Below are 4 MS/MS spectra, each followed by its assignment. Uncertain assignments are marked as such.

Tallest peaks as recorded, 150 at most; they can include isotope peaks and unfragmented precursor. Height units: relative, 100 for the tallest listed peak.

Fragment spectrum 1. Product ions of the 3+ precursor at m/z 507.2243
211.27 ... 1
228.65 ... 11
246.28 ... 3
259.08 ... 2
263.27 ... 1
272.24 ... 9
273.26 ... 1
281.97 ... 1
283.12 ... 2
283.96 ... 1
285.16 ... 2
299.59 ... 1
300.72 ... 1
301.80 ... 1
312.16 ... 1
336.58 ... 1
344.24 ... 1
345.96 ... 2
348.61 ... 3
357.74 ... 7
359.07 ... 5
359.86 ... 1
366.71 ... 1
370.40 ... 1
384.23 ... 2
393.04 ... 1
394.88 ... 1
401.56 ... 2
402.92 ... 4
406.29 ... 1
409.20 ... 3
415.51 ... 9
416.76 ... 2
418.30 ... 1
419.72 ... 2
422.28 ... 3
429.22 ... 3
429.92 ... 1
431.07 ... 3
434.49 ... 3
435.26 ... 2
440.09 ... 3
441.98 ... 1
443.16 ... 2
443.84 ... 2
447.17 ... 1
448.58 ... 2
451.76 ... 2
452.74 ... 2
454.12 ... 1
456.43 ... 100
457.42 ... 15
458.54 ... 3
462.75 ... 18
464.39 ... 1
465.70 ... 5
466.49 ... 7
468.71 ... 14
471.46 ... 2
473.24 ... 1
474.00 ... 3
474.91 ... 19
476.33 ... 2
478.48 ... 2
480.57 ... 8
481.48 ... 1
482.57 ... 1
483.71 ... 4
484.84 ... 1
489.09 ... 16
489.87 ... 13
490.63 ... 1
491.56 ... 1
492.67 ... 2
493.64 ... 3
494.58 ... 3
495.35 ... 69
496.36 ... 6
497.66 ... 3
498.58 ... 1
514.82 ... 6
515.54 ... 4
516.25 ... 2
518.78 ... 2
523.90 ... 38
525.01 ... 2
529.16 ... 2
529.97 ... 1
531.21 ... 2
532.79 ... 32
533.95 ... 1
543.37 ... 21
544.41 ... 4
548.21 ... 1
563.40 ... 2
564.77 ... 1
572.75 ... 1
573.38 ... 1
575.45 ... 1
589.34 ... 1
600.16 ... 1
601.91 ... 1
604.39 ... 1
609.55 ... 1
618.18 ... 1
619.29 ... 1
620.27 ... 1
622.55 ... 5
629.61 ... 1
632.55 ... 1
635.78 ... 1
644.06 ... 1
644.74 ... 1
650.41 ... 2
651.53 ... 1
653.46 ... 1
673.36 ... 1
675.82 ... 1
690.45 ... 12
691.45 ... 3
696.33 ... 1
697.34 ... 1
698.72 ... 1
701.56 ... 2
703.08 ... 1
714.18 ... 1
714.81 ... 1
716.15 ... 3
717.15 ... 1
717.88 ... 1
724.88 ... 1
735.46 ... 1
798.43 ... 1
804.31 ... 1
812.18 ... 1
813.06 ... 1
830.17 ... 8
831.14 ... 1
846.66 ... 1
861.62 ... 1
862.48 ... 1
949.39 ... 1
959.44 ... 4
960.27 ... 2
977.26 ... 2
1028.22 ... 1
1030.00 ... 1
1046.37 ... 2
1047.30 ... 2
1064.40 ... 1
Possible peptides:
#1 EFS(+79.97)SNANFSPLAR 60%
#2 EFSS(+79.97)NANFSPLAR 40%
Peak annotations, assuming the first: 246.28 (y2+ +AR) | 456.43 (y4+ +PL) | 228.65 (y4++) | 543.37 (y5+ +S) | 272.24 (y5++) | 690.45 (y6+ +F) | 402.92 (y7++ +N) | 495.35 (y9++ +NA) | 622.55 (y11++ +S(+79.97)S) | 716.15 (b6+) | 830.17 (b7+ +N) | 415.51 (b7++) | 489.09 (b8++ +F) | 532.79 (b9++ +S) | 259.08 (b2-H2O+) | 483.71 (b9-H3PO4++) | 523.90 (b9-H2O++) | 474.91 (precursor-H3PO4+++) | 457.42 (y4+ isotope) | 544.41 (y5+ isotope) | 691.45 (y6+ isotope) | 717.15 (b6+ isotope) | 831.14 (b7+ isotope)

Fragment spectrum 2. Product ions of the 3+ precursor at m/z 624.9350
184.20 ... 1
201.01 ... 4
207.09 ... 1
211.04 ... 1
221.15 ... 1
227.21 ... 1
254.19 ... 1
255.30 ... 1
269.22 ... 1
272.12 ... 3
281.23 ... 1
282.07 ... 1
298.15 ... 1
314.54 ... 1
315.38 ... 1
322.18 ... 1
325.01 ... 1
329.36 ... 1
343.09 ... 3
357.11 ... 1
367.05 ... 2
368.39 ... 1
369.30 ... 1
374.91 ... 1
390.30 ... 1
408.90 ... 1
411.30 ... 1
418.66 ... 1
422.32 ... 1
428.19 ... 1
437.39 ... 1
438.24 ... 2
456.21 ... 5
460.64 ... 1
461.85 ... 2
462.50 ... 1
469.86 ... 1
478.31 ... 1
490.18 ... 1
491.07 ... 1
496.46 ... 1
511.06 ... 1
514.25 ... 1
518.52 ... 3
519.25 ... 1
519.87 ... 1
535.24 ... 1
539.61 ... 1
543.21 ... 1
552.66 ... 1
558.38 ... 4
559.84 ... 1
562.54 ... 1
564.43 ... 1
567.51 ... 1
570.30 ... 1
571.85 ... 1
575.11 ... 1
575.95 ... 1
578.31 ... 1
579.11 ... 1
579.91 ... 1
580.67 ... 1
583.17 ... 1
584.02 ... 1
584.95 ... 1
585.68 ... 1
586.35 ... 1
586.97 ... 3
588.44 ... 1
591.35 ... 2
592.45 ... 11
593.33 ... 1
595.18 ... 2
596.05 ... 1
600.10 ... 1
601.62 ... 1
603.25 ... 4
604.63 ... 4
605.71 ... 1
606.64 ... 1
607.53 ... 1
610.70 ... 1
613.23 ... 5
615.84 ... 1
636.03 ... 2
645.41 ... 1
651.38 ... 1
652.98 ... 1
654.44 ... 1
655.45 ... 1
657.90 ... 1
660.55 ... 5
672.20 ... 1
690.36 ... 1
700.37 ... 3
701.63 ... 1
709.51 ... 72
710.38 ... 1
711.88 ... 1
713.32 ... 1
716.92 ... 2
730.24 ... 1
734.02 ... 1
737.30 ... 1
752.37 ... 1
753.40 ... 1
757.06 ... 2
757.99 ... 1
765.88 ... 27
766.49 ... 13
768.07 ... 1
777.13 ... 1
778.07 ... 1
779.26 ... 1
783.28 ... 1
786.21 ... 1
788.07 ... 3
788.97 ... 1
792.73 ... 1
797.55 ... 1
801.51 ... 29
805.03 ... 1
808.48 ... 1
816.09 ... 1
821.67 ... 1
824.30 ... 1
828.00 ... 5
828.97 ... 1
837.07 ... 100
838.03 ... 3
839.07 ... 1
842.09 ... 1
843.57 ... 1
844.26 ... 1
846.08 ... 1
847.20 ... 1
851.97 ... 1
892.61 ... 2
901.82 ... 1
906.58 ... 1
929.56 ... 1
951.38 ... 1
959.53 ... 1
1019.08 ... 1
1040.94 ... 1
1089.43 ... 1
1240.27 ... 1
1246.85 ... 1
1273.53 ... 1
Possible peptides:
#1 AEAALFSFNSSDHS(+79.97)PGR 80%
#2 AEAALFSFNSS(+79.97)DHSPGR 5%
#3 AEAALFSFNS(+79.97)SDHSPGR 5%
#4 AEAALFS(+79.97)FNSSDHSPGR 5%
Peak annotations, assuming the first: 518.52 (y9++) | 709.51 (y12++ +FSF) | 765.88 (y13++ +L) | 801.51 (y14++ +A) | 837.07 (y15++ +A) | 558.38 (y15+++) | 201.01 (b2+ +AE) | 272.12 (b3+ +A) | 343.09 (b4+ +A) | 456.21 (b5+ +L) | 603.25 (b6+ +F) | 586.97 (y11-H3PO4++) | 660.55 (y12-H3PO4++) | 700.37 (y12-H2O++) | 788.07 (y15-H3PO4++) | 828.00 (y15-H2O++)

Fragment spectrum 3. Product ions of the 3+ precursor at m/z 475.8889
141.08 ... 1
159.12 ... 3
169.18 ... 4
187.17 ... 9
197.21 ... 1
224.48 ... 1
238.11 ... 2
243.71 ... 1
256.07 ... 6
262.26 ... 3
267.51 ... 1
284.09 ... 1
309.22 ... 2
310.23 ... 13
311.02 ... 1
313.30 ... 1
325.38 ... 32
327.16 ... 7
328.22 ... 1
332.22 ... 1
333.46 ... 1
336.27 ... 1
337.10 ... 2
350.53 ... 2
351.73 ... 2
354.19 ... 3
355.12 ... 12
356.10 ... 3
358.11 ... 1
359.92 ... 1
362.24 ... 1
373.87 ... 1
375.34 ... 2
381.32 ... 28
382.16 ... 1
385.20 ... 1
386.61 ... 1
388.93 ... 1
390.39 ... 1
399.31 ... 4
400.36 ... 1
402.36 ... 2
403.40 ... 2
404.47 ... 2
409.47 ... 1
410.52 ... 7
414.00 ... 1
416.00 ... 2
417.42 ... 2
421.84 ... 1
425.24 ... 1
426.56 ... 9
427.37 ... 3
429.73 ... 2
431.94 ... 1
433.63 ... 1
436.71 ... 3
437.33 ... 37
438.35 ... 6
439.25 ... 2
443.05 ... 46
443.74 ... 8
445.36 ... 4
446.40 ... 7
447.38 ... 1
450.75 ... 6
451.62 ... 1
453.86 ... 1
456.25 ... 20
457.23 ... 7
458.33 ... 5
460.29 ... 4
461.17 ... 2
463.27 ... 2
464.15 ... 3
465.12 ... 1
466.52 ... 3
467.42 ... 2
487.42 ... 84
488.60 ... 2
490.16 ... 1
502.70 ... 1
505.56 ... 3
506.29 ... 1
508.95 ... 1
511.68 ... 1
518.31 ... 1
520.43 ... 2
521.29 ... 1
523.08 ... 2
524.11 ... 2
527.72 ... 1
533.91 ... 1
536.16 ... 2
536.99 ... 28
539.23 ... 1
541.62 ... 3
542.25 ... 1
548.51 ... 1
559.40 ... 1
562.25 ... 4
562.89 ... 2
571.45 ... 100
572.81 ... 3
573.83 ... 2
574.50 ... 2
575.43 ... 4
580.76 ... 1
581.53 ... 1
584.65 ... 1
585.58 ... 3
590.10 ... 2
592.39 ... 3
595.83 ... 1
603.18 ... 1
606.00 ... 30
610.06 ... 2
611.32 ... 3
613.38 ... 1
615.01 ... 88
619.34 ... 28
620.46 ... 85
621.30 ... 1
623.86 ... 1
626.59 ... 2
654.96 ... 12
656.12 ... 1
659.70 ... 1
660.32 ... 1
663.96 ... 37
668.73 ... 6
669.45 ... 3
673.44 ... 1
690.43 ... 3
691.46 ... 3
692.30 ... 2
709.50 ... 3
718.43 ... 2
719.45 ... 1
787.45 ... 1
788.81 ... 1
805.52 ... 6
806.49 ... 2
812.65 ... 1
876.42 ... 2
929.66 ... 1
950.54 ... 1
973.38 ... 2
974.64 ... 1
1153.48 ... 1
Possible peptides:
#1 VSS(+79.97)VPASVYGHSR 99%
Chemical formula: C58H93N18O22P
Peak annotations: 399.31 (y3+ +HSR) | 456.25 (y4+ +G) | 619.34 (y5+ +Y) | 310.23 (y5++) | 805.52 (y7+ +SV) | 876.42 (y8+ +A) | 487.42 (y9++ +P) | 325.38 (y9+++) | 536.99 (y10++ +V) | 620.46 (y11++ +S(+79.97)) | 663.96 (y12++ +S) | 187.17 (b2+ +VS) | 354.19 (b3+ +S(+79.97)) | 571.45 (y11-H3PO4++) | 615.01 (y12-H3PO4++) | 654.96 (y12-H2O++) | 169.18 (b2-H2O+) | 256.07 (b3-H3PO4+) | 709.50 (b8-H3PO4+) | 159.12 (a2+) | 381.32 (y3-H2O+ or y11-H3PO4+++) | 400.36 (y3+ isotope) | 457.23 (y4+ isotope) | 806.49 (y7+ isotope)

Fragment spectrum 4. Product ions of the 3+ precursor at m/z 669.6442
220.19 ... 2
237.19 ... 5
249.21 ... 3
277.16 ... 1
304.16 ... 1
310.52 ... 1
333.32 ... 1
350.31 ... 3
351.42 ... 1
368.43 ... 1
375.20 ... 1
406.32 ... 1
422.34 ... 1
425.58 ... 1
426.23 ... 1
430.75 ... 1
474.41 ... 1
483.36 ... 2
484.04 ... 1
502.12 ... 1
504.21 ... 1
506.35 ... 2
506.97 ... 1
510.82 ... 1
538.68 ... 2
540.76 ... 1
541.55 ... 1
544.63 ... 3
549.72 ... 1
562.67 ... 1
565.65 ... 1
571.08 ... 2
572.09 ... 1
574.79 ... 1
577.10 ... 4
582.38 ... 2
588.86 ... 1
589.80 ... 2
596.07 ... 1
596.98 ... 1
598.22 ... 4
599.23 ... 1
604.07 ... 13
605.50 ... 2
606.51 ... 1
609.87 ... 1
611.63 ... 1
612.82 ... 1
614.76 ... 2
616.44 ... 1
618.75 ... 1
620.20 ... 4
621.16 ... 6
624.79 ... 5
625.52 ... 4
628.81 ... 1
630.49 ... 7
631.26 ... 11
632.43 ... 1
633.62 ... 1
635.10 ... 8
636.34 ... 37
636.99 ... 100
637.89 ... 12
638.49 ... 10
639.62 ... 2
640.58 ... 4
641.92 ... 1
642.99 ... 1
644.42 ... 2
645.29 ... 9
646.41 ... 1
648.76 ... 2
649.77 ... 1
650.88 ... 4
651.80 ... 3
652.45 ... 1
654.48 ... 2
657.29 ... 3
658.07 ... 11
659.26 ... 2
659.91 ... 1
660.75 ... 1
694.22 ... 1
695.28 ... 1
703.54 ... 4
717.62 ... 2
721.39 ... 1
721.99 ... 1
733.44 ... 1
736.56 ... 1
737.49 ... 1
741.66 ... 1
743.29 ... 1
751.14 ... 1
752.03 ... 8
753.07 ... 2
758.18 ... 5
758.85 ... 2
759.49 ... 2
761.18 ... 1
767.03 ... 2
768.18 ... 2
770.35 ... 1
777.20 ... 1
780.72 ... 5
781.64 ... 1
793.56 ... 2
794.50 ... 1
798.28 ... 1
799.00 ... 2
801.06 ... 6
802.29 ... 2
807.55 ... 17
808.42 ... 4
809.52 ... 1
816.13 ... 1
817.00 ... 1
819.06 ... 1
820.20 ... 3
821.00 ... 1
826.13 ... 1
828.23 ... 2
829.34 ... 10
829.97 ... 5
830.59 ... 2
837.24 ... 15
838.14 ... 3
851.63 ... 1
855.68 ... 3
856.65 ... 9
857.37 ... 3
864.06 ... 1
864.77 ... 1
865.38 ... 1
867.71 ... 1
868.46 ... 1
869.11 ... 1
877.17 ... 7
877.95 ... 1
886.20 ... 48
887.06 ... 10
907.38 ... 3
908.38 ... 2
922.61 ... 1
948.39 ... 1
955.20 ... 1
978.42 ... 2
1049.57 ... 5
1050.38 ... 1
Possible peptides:
#1 VHLSES(+79.97)PKAASSTQEAER 95%
Chemical formula: C79H132N25O34P
Peak annotations: 907.38 (y8+) | 978.42 (y9+ +A) | 1049.57 (y10+ +A) | 829.34 (y15++) | 886.20 (y16++ +L) | 237.19 (b2+ +VH) | 350.31 (b3+ +L) | 837.24 (y16-H3PO4++) | 604.07 (y17-H3PO4+++) | 703.54 (b14-H3PO4++) | 636.99 (precursor-H3PO4+++) | 908.38 (y8+ isotope) | 1050.38 (y10+ isotope)

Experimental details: Organism(s): Arabidopsis thaliana. The study asks how blue light activates the plasma membrane H+-ATPase in Arabidopsis guard cells. Guard cell protoplasts pre-illuminated with red light were given a blue light pulse and sampled before and at timepoints after the pulse for phosphoproteome analysis. Site-directed mutants of AHA1 phosphosites were used to test function. Guard cell protoplasts stopped with TCA; urea lysis, reduction/alkylation, Lys-C/trypsin digestion, phosphopeptide enrichment by HAMMOC (lactic acid-modified titania); nanoLC-MS/MS on C18, LTQ-Orbitrap, DDA top-10. The digesting enzyme was trypsin. Data were collected on LTQ Orbitrap. MS2 resolution: low (0.5 m/z tolerance).